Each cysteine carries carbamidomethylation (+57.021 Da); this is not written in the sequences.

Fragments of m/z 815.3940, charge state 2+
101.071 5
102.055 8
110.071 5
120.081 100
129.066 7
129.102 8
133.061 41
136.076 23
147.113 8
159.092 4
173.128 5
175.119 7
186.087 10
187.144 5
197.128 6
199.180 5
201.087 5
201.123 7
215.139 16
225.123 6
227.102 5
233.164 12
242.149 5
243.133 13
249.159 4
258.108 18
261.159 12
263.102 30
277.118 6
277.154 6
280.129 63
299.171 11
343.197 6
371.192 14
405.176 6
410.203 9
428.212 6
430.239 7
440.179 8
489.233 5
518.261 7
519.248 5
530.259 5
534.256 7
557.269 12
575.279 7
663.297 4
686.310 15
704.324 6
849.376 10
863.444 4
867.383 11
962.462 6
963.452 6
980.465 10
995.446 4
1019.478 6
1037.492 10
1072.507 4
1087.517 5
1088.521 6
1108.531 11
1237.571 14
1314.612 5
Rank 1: ELGQFEYLGAEIFN
Estimated probability: 99%
Chemical formula: C76H108N16O24; Calculated mass: 1628.7722 Da; Precursor error: +0.7 ppm; Matched intensity: 80%; Cleavages seen: 11 of 13; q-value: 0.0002; Neutral mass: 1628.773 Da; Stretches of unproven order: E1-L2, G3-Q4
Identified fragments: 120.081 -> imm(F); 280.129 -> y2; 133.061 -> y1; 263.102 -> y2-NH3; 136.076 -> imm(Y); 258.108 -> int GAE; 215.139 -> a2; 686.310 -> b6-H2O; 371.192 -> int LGAE; 1237.571 -> b11; 243.133 -> b2; 233.164 -> int IF-CO; 557.269 -> b5-H2O; 261.159 -> int IF; 867.383 -> b7; 1108.531 -> b10; 299.171 -> int LGQ; 980.465 -> b8; 849.376 -> b7-H2O; 186.087 -> int GQ; 1037.492 -> b9; 410.203 -> b4-H2O; 102.055 -> a1; 440.179 -> int FEY; 575.279 -> b5; 129.066 -> int GA; 225.123 -> b2-H2O; 277.118 -> int FE; 962.462 -> b8-H2O; 405.176 -> int QFE; 1019.478 -> b9-H2O; 704.324 -> b6; 277.154 -> int YL; 428.212 -> b4; 963.452 -> b8-NH3; 101.071 -> imm(Q); 242.149 -> int LGA; 201.087 -> int AE; 249.159 -> int YL-CO

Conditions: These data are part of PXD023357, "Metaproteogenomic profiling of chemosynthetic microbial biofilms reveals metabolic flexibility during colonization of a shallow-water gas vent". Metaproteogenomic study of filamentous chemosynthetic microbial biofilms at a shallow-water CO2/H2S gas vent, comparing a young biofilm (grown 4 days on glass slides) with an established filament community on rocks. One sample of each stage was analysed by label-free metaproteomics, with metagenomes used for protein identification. Proteins were subjected to digestion with trypsin.